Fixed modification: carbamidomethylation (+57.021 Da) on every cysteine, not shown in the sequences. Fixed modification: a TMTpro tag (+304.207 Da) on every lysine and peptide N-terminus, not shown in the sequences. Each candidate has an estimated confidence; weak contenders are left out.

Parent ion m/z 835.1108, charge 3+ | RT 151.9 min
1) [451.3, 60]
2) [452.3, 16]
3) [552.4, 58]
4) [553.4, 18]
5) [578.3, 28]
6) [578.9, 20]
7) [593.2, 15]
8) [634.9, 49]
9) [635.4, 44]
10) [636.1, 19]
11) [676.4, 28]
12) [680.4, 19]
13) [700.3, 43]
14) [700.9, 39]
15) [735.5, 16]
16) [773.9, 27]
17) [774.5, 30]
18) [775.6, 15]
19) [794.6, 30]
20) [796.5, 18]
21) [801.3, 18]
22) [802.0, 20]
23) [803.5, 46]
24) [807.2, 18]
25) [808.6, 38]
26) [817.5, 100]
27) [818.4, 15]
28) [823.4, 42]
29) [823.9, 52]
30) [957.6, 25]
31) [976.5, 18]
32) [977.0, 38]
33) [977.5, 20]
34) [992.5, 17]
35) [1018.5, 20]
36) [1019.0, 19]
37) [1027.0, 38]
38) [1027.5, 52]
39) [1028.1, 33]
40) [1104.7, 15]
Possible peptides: {"DAPFSGIYLMFYNQTK": 0.99}
Chemical formula: C105[13C]14H177N21[15N]4O31S
Monoisotopic mass: 2502.3114 Da
Cleavages seen: 10 of 15
Organism: Homo sapiens
Precursor neutral mass: 2502.311 Da
Peak annotations:
1) [451.3, 60] y1
2) [452.3, 16] y1 iso1
3) [552.4, 58] y2
4) [553.4, 18] y2 iso1
5) [578.3, 28] b8^2
6) [578.9, 20] n/a
7) [593.2, 15] n/a
8) [634.9, 49] b9^2
9) [635.4, 44] n/a
10) [636.1, 19] n/a
11) [676.4, 28] n/a
12) [680.4, 19] y3
13) [700.3, 43] b10^2
14) [700.9, 39] n/a
15) [735.5, 16] b4
16) [773.9, 27] b11^2
17) [774.5, 30] n/a
18) [775.6, 15] n/a
19) [794.6, 30] y4
20) [796.5, 18] n/a
21) [801.3, 18] n/a
22) [802.0, 20] n/a
23) [803.5, 46] n/a
24) [807.2, 18] n/a
25) [808.6, 38] n/a
26) [817.5, 100] n/a
27) [818.4, 15] n/a
28) [823.4, 42] n/a
29) [823.9, 52] n/a
30) [957.6, 25] y5
31) [976.5, 18] b14^2
32) [977.0, 38] n/a
33) [977.5, 20] n/a
34) [992.5, 17] b7
35) [1018.5, 20] n/a
36) [1019.0, 19] n/a
37) [1027.0, 38] b15^2
38) [1027.5, 52] n/a
39) [1028.1, 33] n/a
40) [1104.7, 15] y6

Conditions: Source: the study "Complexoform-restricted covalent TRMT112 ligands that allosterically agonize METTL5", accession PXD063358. Taxonomy: Homo sapiens. Recorded for this sample: strain: Ramos; material: cells; extract: streptavidin enrichment of probe-labelled proteins (protein-directed ABPP); method: TMT multiplex, MS3, Orbitrap; multiplexed conditions: DMSO or competitors FWG-1A, FWG-1B, FWG-2A, FWG-2B (50 µM, 3 h) followed by alkyne probes FWG-3A, FWG-3B, FWG-4A, FWG-4B (10 µM, 1 h); fraction: 01. The digestion used trypsin. Precursors were fragmented using CID. Low-resolution MS/MS; allow 0.5 m/z on fragment masses.